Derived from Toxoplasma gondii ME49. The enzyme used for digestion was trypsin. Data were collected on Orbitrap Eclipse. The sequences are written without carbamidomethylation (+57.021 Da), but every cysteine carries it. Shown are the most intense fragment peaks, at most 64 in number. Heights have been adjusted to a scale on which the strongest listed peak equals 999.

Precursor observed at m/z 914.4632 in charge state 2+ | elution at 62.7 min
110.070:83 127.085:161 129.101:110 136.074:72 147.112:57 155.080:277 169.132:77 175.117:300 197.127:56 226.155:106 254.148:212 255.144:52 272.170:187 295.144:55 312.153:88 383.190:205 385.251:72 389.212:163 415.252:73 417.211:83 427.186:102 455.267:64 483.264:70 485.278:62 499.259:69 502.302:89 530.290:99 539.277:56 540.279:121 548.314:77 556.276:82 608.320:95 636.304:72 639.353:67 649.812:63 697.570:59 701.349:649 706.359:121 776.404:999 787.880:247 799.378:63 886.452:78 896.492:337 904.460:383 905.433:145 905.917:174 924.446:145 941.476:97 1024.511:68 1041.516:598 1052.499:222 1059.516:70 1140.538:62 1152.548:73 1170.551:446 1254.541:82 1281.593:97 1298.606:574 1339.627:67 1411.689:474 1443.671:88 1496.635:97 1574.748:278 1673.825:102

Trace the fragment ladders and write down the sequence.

Precursor record: m/z 914.4632 | charge 2+ | neutral mass 1826.912 Da.

y series, C-terminal end first, starting from the mass of water plus a proton (19.018):
y1 175.117: +156.099 = R
y2 272.170: +97.053 = P
y3 385.251: +113.081 = L/I
y4 548.314: +163.063 = Y
y6 776.404: +228.090 = a mass that would fit M + P, or N + N
y7 904.460: +128.056 = Q
y8 1041.516: +137.056 = H
y9 1170.551: +129.035 = E
y10 1298.606: +128.055 = Q
y11 1411.689: +113.083 = L/I
y12 1574.748: +163.059 = Y
y13 1673.825: +99.077 = V
Intact peptide (MH+) less the final y ion: 154.09 = a mass that would fit G + P

b ladder from the N-terminus, baseline proton = 1.007:
b2 155.080: +154.073 = a mass that would fit G + P
b3 254.148: +99.068 = V
b4 417.211: +163.063 = Y
b5 530.290: +113.079 = L/I
b? 924.446: +394.156 = unidentified residues
b? 1052.499: +128.053 = Q
b? 1443.671: +391.172 = unidentified residues
From the final b ion to the whole peptide (MH+ minus water): 366.24 = unidentified residues

Putting the steps together: [154.073]VYLQEHQ[228.090]YLPR. This is not a full sequence. L = Leu or Ile.

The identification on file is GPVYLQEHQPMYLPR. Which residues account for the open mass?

154.073 = GP (calculated 154.074)
228.090 = PM (calculated 228.093)
Total: 1826.914 Da calculated, 1826.912 Da from the precursor.

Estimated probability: 0.99
Fragment annotation: 110.070 is immonium H | 127.085 is a2 | 136.074 is immonium Y | 155.080 is b2 | 169.132 is int. PV-CO | 175.117 is y1 | 197.127 is int. PV | 226.155 is a3 | 254.148 is b3 | 255.144 is y2-NH3 | 272.170 is y2 | 385.251 is y3 | 389.212 is a4 | 417.211 is b4 | 530.290 is b5 | 548.314 is y4 | 649.812 is y10 2+ | 706.359 is y11 2+ | 776.404 is y6 | 787.880 is y12 2+ | 904.460 is y7 | 905.433 is precursor-H2O 2+ | 924.446 is b8 | 1024.511 is y8-NH3 | 1041.516 is y8 | 1052.499 is b9 | 1152.548 is y9-H2O | 1170.551 is y9 | 1281.593 is y10-NH3 | 1298.606 is y10 | 1411.689 is y11 | 1443.671 is b12 | 1574.748 is y12 | 1673.825 is y13